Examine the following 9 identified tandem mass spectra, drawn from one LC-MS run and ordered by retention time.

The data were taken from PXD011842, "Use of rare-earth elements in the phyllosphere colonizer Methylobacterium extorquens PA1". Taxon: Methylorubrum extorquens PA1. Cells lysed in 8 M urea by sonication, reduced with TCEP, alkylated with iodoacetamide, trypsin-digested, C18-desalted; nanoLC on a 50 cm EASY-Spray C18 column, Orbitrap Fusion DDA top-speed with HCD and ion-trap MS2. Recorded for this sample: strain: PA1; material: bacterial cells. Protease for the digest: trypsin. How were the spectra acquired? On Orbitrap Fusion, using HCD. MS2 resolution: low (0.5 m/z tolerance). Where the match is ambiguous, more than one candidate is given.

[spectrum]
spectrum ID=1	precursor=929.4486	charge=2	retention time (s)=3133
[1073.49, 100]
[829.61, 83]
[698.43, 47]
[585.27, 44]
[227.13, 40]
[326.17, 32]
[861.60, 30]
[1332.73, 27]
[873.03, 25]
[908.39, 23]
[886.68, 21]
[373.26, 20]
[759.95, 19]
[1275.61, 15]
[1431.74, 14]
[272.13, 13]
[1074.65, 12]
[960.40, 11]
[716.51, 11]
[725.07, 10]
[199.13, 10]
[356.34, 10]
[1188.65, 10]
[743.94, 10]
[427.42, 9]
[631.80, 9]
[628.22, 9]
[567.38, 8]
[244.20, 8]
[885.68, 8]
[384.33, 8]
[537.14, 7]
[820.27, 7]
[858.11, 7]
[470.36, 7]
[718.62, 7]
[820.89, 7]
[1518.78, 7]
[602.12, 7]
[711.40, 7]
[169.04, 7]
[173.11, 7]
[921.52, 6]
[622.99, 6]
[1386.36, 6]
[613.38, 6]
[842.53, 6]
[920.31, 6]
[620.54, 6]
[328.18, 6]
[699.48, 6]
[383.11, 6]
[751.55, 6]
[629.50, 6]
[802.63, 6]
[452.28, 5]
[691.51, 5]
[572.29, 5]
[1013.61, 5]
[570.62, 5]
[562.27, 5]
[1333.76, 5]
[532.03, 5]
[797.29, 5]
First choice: VTPEVGSDPDYPEVTPR
Reliability: 99%
PTMs: none | Precursor error: +1.8 ppm | Source protein: Isoleucine--tRNA ligase (ileS, A0AAX3WNY5)
Ions assigned: a2+ at 173.11; y2+ at 272.13; y3-NH3+ at 356.34; y3+ at 373.26; b4+ at 427.42; y6+ at 698.43; y6+ 13C at 699.48; y13++ at 716.51; y15++ at 829.61; y7+ at 861.60; y9+ at 1073.49; y9+ 13C at 1074.65; y10+ at 1188.65; y11+ at 1275.61; y12+ at 1332.73; y12+ 13C at 1333.76; y13+ at 1431.74

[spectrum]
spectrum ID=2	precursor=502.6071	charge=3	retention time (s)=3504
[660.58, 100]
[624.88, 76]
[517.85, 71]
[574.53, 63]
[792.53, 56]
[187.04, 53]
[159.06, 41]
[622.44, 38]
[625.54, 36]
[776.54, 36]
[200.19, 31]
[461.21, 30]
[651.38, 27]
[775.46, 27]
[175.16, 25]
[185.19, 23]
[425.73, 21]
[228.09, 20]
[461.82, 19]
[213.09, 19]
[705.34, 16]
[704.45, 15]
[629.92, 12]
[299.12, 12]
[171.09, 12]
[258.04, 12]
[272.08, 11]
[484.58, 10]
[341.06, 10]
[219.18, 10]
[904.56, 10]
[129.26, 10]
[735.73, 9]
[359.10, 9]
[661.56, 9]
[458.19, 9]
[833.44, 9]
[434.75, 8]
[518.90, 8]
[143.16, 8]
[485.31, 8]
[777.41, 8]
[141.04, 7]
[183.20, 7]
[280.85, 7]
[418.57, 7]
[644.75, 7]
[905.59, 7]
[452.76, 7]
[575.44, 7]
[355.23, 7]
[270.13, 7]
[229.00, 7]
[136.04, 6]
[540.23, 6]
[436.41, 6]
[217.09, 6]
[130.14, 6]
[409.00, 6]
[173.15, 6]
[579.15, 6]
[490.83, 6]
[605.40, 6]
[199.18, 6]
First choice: DAATLIAGGYRLER
Reliability: 99%
PTMs: none | Precursor error: -0.2 ppm
Ions assigned: imm(Y) at 136.04; a2+ at 159.06; y1+ at 175.16; b2+ at 187.04; b3+ at 258.04; b4-H2O+ at 341.06; b4+ at 359.10; y7++ at 425.73; y8++ at 461.21; y9++ at 517.85; y10++ at 574.53; y11++ at 624.88; y12-H2O++ at 651.38; y12++ at 660.58; y6-H2O+ at 775.46; y7-NH3+ at 833.44

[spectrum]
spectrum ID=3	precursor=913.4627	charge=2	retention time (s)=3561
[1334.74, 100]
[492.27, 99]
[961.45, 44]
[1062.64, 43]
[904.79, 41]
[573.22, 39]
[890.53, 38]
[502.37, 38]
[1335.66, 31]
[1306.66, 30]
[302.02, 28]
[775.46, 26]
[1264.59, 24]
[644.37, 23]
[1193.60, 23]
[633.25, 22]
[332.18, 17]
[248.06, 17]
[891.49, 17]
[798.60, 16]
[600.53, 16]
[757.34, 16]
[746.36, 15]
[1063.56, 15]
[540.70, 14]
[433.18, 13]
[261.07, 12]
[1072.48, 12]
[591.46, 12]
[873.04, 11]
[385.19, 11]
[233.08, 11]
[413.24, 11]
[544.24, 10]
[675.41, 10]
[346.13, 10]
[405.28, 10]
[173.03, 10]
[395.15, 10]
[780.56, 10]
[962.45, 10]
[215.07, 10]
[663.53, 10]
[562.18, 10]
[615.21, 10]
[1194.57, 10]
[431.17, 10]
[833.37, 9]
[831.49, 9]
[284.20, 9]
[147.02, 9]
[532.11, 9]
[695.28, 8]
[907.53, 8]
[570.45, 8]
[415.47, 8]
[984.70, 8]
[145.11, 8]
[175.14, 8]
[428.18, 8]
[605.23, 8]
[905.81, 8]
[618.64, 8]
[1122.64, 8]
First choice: VREEGVYC(cam)EIVPFTK
Reliability: 98%
PTMs: carbamidomethylation on C8 | Precursor error: +1.5 ppm
Ions assigned: y1+ at 147.02; y2+ at 248.06; b3+ at 385.19; y3+ at 395.15; y4+ at 492.27; y5+ at 591.46; b10++ at 618.64; y7+ or b7+ at 833.37; parent-H2O++ at 904.79; b9+ at 1122.64; b11+ at 1334.74; b11+ 13C at 1335.66

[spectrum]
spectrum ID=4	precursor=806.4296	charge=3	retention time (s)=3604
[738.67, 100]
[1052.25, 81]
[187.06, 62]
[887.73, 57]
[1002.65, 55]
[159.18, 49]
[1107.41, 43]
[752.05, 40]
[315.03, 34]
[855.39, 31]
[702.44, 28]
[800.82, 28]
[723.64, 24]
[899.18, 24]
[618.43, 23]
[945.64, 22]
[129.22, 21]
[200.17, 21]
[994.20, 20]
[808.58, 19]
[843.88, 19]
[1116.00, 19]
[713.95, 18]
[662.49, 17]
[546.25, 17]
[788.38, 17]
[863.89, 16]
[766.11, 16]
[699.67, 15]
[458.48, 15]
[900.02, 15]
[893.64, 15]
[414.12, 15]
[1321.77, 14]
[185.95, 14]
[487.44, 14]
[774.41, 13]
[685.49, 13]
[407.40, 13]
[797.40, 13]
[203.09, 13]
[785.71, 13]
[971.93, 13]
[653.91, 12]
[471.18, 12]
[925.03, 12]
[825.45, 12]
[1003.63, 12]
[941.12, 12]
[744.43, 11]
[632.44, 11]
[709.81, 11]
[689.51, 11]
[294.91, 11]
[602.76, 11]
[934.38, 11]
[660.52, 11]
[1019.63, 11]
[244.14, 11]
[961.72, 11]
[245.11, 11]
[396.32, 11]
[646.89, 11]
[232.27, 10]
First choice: SVQVDDSAIVKDGSGEGKFLLPR
Reliability: 90%
PTMs: none | Precursor error: +3.0 ppm | Source protein: Maltokinase (treS, A0A1S1P8L9)
Ions assigned: a2+ at 159.18; b2+ at 187.06; b3+ at 315.03; b4-H2O+ at 396.32; b4+ at 414.12; y13++ at 702.44; y14++ at 752.05; parent-H2O+++ at 800.82; y15++ at 808.58; y16++ at 843.88; y17++ at 887.73; y19++ at 1002.65; y20++ at 1052.25; y21++ at 1116.00

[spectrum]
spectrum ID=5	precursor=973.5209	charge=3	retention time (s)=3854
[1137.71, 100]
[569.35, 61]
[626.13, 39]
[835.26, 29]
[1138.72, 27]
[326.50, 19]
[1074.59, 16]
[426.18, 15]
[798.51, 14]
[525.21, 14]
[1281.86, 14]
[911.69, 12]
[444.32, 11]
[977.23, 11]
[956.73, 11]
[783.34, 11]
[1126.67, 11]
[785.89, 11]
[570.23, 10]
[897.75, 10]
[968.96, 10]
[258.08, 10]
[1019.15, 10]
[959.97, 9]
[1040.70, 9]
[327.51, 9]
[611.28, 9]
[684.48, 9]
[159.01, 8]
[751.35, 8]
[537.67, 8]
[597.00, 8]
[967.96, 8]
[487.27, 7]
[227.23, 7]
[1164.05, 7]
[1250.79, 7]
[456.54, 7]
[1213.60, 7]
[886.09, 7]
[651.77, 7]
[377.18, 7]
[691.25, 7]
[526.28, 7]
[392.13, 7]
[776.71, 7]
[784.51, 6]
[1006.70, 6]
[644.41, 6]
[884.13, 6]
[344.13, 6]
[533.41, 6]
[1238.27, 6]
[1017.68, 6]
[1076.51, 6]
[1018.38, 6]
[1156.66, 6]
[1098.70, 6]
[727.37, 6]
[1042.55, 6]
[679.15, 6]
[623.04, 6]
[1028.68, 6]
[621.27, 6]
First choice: SAVVSVTQIHAGAAYNVIPEGAHLTGTVR
Reliability: 99%
PTMs: none | Precursor error: -0.0 ppm
Ions assigned: b2+ at 159.01; b3+ at 258.08; b5-H2O+ at 426.18; b5+ at 444.32; y9++ at 456.54; y5+ at 533.41; y11++ at 569.35; b13++ at 611.28; y12++ at 626.13; b7+ at 644.41; y7+ at 783.34; y7+ 13C at 784.51; b16++ at 785.89; b17++ at 835.26; y9+ at 911.69; y20++ at 1017.68; y10+ at 1040.70; y11+ at 1137.71; y11+ 13C at 1138.72; y24++ at 1238.27; y12+ at 1250.79; y25++ at 1281.86

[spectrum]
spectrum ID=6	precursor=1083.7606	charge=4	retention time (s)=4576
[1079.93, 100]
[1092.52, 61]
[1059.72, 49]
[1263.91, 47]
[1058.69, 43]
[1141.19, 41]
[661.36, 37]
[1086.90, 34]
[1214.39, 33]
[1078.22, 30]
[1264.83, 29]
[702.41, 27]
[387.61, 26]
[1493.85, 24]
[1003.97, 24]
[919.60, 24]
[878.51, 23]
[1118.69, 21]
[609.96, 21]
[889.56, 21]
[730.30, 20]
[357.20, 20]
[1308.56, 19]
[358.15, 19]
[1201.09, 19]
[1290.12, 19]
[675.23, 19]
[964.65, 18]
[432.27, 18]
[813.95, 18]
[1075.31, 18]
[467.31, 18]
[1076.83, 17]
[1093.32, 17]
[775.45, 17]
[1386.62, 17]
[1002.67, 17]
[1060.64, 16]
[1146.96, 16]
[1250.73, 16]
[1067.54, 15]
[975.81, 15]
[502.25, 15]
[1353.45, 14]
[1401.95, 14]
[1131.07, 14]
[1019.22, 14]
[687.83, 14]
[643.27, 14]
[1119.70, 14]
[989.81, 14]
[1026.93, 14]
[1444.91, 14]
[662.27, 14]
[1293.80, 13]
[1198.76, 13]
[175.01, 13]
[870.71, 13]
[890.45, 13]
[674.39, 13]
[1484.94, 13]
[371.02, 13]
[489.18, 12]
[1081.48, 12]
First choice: KLDPYLNVDPGTMSPTQHGEVFVTDDGAETDLDLGHYER
Reliability: 99%
PTMs: none | Precursor error: +3.9 ppm | Source protein: CTP synthase (pyrG, B7KUU9)
Ions assigned: y1+ at 175.01; b3+ at 357.20; y3+ at 467.31; y10++ at 609.96; y5-H2O+ at 643.27; y5+ at 661.36; y5+ 13C at 662.27; y11++ at 674.39; a6+ at 702.41; b6+ at 730.30; y7+ at 889.56; y7+ 13C at 890.45; y8+ at 1002.67; b19++ or y18++ at 1026.93; b9+ at 1058.69; y19++ at 1076.83; y30+++ at 1092.52; y20++ at 1141.19; b22++ at 1214.39; b23++ at 1263.91; y26++ or b13+ at 1444.91

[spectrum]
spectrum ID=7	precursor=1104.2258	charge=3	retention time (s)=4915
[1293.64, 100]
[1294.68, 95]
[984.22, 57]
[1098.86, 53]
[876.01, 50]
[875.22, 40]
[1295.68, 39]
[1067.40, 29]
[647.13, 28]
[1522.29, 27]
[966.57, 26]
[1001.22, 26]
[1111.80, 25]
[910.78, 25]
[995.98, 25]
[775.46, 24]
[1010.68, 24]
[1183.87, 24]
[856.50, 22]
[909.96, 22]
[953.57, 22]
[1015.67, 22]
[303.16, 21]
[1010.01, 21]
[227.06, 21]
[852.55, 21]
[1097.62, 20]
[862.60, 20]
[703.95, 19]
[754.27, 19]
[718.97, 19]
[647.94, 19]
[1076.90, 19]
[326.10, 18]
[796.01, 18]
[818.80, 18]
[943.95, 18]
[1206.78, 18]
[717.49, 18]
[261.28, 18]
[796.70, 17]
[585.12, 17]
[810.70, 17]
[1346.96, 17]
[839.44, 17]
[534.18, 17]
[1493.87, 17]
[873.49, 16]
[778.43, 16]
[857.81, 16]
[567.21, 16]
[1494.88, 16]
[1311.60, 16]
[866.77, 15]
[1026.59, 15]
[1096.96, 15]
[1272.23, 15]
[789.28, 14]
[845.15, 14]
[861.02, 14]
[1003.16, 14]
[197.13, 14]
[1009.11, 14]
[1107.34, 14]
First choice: LGVPVEGPHEADKFLLDSLPETGASYGIDGAR
Reliability: 90%
PTMs: none | Precursor error: +1.2 ppm
Ions assigned: y3+ at 303.16; y10+ at 966.57; b19++ at 1010.01; b10+ at 1015.67; y11+ at 1067.40; y13+ at 1293.64; y13+ 13C at 1294.68; b13-H2O+ at 1311.60; y15+ at 1493.87; y15+ 13C at 1494.88

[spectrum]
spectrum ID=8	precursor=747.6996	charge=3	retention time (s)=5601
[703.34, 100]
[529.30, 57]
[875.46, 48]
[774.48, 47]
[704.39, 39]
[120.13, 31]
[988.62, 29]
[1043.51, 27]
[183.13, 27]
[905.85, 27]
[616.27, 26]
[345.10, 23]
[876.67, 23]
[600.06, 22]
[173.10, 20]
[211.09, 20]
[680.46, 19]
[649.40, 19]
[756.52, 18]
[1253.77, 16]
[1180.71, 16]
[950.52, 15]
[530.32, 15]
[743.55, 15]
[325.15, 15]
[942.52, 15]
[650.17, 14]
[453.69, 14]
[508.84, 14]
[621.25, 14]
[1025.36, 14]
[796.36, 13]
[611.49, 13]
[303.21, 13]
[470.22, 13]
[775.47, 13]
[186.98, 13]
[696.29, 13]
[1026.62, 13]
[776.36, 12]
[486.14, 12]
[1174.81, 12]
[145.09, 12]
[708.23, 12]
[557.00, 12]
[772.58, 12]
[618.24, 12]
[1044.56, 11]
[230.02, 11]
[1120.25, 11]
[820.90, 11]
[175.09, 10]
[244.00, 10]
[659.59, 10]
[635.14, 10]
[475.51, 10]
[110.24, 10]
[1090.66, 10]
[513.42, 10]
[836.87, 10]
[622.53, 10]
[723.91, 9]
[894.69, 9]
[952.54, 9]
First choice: EGGFFEFQTPILTASSPEGAR
Reliability: 99%
PTMs: none | Precursor error: +0.9 ppm | Source protein: Aspartate--tRNA(Asp/Asn) ligase (aspS, B7KN33)
Ions assigned: imm(F) at 120.13; y1+ at 175.09; b2+ at 186.98; b3+ at 244.00; y3+ at 303.21; y5+ at 529.30; y5+ 13C at 530.32; y12++ at 600.06; y6+ at 616.27; b6-H2O+ at 649.40; y7+ at 703.34; y7+ 13C at 704.39; y8+ at 774.48; y8+ 13C at 775.47; b7-H2O+ at 796.36; y9+ at 875.46; b17++ at 905.85; b8+ at 942.52; y10+ at 988.62; b9+ at 1043.51; b9+ 13C at 1044.56; b11+ at 1253.77

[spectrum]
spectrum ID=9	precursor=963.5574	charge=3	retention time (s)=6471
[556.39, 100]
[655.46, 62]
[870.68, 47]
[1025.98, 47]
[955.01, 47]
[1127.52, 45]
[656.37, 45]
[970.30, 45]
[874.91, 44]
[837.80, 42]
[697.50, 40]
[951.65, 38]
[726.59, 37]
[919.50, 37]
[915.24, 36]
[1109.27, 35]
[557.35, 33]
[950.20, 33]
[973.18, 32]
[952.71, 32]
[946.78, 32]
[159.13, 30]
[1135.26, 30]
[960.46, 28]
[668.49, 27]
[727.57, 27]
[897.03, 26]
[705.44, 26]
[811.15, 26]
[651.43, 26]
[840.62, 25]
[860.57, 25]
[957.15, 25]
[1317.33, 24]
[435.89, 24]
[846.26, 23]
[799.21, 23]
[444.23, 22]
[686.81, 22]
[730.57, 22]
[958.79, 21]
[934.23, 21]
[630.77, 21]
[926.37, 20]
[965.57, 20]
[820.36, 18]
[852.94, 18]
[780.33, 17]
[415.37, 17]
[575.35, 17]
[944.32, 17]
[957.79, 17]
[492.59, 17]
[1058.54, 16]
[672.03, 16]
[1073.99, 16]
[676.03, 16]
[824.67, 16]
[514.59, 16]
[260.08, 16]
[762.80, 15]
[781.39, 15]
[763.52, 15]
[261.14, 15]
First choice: RVGLMVQPFVPTAGAALLDLLAVPVNAR
Reliability: 90%
PTMs: none | Precursor error: +1.2 ppm | Source protein: Methionine--tRNA ligase (metG, A0AAX3WCV8)
Ions assigned: y5+ at 556.39; y6+ at 655.46; y7+ at 726.59; b15++ at 762.80; b17-H2O++ at 846.26; parent-H2O+++ at 957.79; b20++ at 1025.98; b10+ at 1127.52; y26++ at 1317.33